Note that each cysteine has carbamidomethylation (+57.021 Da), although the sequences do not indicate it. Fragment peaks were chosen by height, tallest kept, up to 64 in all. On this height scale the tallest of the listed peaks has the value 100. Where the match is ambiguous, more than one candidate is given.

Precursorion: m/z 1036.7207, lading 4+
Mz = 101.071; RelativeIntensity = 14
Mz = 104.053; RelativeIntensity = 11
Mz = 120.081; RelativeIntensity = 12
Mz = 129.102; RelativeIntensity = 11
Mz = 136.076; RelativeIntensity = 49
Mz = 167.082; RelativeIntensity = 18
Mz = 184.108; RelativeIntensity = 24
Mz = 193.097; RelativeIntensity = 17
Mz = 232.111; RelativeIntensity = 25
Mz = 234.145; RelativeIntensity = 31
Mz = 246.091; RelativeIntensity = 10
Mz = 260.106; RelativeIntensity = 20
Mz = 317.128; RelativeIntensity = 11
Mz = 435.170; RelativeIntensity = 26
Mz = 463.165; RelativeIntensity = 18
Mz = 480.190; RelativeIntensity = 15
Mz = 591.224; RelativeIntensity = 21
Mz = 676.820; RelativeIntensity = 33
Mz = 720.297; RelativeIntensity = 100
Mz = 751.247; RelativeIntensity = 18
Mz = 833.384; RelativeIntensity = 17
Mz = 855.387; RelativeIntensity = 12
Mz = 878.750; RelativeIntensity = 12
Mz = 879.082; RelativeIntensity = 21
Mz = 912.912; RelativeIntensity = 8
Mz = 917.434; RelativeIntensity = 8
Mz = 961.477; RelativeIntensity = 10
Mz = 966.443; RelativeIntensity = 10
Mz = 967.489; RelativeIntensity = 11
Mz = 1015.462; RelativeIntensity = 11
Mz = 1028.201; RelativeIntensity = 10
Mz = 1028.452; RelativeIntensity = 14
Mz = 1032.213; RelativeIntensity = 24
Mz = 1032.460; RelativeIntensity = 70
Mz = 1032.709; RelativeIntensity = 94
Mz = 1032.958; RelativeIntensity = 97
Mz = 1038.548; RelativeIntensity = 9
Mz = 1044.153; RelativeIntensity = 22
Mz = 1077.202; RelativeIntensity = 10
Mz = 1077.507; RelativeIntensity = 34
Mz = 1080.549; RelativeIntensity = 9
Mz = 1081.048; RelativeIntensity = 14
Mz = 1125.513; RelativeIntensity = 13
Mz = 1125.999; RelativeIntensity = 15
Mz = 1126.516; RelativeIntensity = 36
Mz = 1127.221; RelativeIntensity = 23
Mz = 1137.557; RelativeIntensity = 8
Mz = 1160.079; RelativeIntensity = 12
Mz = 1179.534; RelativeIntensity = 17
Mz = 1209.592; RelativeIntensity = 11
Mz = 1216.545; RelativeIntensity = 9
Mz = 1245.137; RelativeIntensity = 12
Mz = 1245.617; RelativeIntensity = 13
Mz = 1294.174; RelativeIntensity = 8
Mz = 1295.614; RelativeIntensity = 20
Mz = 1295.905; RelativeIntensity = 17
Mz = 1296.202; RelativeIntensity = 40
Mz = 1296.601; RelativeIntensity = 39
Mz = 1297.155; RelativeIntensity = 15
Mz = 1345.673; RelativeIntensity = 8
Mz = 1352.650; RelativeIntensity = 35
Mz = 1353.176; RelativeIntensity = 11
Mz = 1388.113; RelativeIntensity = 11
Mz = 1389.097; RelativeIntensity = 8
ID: QMGYQCFVSFFDLRDPSQIDNNEPYMKIPCNDSK [90%]
Modified residues: only the fixed ones
Monoisotopic mass: 4142.8271 Da
Bonds covered: 14 of 33
Protein match: Eukaryotic translation initiation factor 3 subunit I (EIF3I, Q13347)
Order not fixed by the main ion series: Q1-M2, C6-V8, S9-D12, L13-D15, P16-D20, N21-E23, P24-M26, P29-C30, N31-D32, S33-K34
Annotation: 234.145 (y2 +SK); 232.111 (y4^2 +ND); 720.297 (y6 +PC); 833.384 (y7 +I); 961.477 (y8 +K); 676.820 (y11^2 +PYM); 855.387 (y14^2 +NNE); 1125.513 (y19^2); 878.750 (y22^3 +LRD); 1044.153 (y26^3); 1179.534 (y29^3 +CFV); 260.106 (b2 +QM); 317.128 (b3 +G); 480.190 (b4 +Y); 129.102 (y1-H2O); 463.165 (b4-NH3); 591.224 (b5-NH3); 751.247 (b6-NH3); 101.071 (a1); 1032.213 (prec-H2O^4); 1032.460 (prec-NH3^4); 104.053 (Imm-M); 120.081 (Imm-F); 136.076 (Imm-Y); 879.082 (y22^3 iso1); 1032.709 (prec-NH3^4 iso1); 1032.958 (prec-NH3^4 iso2)

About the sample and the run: Source organism: Homo sapiens. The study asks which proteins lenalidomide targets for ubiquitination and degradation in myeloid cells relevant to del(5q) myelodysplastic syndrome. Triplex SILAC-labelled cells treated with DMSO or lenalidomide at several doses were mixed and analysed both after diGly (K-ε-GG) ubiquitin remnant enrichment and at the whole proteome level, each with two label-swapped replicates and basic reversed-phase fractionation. Recorded for this sample: extract: whole proteome; method: triplex SILAC (light/medium/heavy), basic reversed-phase fractionation, Q Exactive; silac mix: light DMSO, medium lenalidomide 1 uM, heavy lenalidomide 10 uM; fraction: 02. The protease here was trypsin. These are HCD spectra.